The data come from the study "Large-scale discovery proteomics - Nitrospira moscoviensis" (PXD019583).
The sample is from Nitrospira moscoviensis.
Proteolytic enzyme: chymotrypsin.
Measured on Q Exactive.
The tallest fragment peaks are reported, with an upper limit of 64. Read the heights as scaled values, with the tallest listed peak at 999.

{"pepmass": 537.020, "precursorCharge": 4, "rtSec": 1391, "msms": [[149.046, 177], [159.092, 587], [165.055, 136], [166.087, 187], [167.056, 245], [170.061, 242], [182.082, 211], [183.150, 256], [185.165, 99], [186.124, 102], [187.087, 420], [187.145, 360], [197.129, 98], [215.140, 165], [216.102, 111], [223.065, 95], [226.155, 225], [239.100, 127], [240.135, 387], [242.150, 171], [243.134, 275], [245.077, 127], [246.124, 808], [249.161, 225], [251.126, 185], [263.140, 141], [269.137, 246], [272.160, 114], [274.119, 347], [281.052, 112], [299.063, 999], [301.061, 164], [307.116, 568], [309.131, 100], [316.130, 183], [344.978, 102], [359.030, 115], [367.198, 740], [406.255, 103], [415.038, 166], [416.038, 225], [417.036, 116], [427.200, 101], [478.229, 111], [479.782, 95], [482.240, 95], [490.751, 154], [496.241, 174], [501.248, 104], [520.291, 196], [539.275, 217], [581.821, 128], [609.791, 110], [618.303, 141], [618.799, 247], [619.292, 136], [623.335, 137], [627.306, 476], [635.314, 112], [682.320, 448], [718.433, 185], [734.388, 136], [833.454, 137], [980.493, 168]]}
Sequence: SWDEIKRHSNPLWEKGY [0.90]
PTMs: none
Chemical formula: C98H141N27O28
Backbone bonds with an ion: 6 of 16
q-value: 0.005
Protein: Putative Nitrite oxidoreductase, alpha subunit (NITMOv2_4538, A0A0K2GJY5)
Taxon: Nitrospira moscoviensis
Neutral mass: 2144.051 Da
Order not shown by the fragments: S1-W2, D3-N10, P11-L12, K15-G16
Ion assignments: 182.082 y1; 367.198 y3; 496.241 y4; 682.320 y5; 274.119 b2; 627.306 b10++; 478.229 y4-H2O; 618.303 b10-H2O++; 246.124 a2; 501.248 internal-WEKG; 159.092 imm(W)